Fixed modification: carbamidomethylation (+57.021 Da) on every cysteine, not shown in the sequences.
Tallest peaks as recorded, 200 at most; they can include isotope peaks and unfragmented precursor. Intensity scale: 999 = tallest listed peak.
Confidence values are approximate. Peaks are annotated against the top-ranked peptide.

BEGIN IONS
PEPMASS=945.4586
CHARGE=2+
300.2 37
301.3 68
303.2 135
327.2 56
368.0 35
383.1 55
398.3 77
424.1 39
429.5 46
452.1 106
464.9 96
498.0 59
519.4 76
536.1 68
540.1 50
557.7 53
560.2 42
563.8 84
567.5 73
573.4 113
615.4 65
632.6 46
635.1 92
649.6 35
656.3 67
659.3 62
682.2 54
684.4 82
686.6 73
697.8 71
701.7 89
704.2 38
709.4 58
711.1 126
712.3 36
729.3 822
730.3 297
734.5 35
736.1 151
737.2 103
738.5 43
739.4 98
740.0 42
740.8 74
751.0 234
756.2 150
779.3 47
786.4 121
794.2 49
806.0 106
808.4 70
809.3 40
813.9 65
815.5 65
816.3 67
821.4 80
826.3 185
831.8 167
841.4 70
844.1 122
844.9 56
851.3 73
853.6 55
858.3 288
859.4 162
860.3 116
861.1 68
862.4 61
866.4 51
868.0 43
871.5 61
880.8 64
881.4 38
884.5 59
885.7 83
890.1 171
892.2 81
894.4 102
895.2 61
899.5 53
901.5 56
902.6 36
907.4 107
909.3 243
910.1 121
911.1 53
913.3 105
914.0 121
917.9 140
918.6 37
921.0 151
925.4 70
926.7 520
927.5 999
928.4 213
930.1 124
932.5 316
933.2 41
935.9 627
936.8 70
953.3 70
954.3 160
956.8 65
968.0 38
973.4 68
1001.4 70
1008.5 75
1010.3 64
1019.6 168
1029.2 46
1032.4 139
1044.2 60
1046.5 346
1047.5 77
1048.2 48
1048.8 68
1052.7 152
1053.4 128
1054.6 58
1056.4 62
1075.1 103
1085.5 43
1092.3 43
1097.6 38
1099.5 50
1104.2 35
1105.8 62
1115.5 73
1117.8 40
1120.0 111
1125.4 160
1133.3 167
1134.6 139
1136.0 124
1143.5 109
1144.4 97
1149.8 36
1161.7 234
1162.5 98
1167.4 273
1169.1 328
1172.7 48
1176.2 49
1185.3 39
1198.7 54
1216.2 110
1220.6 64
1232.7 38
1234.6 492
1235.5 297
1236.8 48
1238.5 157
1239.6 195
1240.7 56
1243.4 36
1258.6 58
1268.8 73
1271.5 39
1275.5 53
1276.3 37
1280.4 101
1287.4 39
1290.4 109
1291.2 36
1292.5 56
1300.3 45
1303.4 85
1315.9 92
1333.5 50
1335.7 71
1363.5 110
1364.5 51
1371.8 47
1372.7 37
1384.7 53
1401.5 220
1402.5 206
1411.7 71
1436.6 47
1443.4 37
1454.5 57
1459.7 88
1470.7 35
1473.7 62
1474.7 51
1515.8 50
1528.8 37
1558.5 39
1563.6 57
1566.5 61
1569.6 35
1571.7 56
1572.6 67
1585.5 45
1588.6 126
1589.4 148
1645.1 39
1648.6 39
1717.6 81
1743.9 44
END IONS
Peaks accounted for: y2 = 303.2, b3 = 327.2, b4-H2O = 424.1, y4 = 519.4, b5-NH3 = 540.1, b6 = 656.3, y6 = 729.3, y6 isotope = 730.3, b7-H2O = 739.4, b8-H2O = 826.3, y7 = 858.3, y7 isotope = 859.4, b9-H2O = 927.5, b9-H2O isotope = 928.4, b10 = 1032.4, y9 = 1046.5, y9 isotope = 1047.5, y10-H2O = 1115.5, y10 = 1133.3, b11-H2O = 1143.5, b11-H2O isotope = 1144.4, b11 = 1161.7, b11 isotope = 1162.5, y11 = 1234.6, y11 isotope = 1235.5, b12 = 1258.6
Best candidate: VNLDDVTSTSEPITDQR (90%)
PTMs: none
Mass error: +0.7 ppm
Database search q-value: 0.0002
Protein match: Tubulin alpha-6 chain (KP509_11G071300, A0A8T2TZA5)
Residues: 91-107
Organism: Ceratopteris richardii
Neutral mass: 1888.903 Da

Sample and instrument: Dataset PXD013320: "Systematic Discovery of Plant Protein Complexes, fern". The sample material stems from Ceratopteris richardii. Experimental condition: run type: fraction series; material: frond extract; extract: native extract, size exclusion chromatography. The protein sample was treated with trypsin for digestion. For these measurements the instrument was Orbitrap Fusion. Fragment m/z values are accurate only to about 0.5.